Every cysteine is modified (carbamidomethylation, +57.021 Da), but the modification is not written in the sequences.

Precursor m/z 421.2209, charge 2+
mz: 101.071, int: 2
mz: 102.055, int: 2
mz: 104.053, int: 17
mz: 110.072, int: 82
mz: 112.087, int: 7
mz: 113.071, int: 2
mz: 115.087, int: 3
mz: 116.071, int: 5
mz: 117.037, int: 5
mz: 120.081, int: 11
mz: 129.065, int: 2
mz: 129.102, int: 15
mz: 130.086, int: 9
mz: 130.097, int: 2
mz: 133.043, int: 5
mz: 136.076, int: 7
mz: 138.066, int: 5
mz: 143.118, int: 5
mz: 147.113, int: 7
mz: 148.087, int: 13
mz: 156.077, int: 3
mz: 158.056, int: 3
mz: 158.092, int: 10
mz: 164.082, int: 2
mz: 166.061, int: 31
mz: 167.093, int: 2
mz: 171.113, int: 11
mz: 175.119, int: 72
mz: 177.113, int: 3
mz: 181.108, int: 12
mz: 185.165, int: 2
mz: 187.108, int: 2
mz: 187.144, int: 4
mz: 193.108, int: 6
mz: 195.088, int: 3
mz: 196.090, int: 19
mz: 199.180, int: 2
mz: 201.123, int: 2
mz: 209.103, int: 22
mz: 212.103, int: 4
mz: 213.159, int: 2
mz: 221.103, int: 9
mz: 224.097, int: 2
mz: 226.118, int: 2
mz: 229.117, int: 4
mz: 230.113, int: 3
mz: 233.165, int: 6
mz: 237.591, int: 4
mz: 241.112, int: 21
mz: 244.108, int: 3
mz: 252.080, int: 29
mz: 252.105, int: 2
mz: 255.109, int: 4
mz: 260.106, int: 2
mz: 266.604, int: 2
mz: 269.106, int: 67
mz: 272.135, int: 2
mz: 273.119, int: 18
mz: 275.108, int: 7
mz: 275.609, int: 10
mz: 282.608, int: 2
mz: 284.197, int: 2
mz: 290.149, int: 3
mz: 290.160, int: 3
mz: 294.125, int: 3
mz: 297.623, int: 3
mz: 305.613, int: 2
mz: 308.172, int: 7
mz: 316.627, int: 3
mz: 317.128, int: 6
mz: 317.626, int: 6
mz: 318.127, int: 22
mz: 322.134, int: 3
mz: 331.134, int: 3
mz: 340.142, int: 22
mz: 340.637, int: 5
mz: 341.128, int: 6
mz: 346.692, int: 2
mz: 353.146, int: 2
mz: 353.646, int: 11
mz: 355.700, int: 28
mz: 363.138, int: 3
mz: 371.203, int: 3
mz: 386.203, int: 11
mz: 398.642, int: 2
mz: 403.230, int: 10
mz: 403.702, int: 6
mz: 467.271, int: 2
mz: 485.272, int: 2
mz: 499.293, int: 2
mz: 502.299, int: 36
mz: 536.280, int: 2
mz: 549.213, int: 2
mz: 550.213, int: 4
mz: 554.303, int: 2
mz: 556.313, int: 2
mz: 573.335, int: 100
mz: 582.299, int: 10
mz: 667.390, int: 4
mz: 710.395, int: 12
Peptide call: HMAVLDR
Assignment confidence: weak, 40%
Alternatives: HMVALDR (very weak, 20%)
The peaks leave doubt about the order of one residue pair.
Fragment annotation, taking the likeliest candidate: 104.053 = M immonium, 110.072 = H immonium, 112.087 = R-17 immonium, 143.118 = internal AV-28, 158.092 = y(1)-17, 171.113 = internal AV, 175.119 = y(1), 185.165 = internal VL-28, 201.123 = internal LD-28, 213.159 = internal VL, 229.117 = internal LD, 241.112 = a(2), 269.106 = b(2), 272.135 = y(2)-18, 273.119 = y(2)-17, 284.197 = internal AVL, 290.149 = y(2), 322.134 = b(3)-18, 340.142 = b(3), 386.203 = y(3)-17, 403.230 = y(3), 485.272 = y(4)-17, 502.299 = y(4), 556.313 = y(5)-17, 573.335 = y(5)

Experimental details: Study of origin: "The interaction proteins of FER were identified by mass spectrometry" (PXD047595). The sample was prepared from Arabidopsis thaliana. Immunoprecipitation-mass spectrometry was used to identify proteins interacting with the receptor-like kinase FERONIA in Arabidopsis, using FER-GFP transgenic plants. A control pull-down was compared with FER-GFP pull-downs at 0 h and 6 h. Conditions of this sample: genotype: FER-GFP transgenic; treatment: FER-GFP pull-down. The proteins were cleaved with trypsin. Which instrument and fragmentation? Q Exactive Plus and HCD.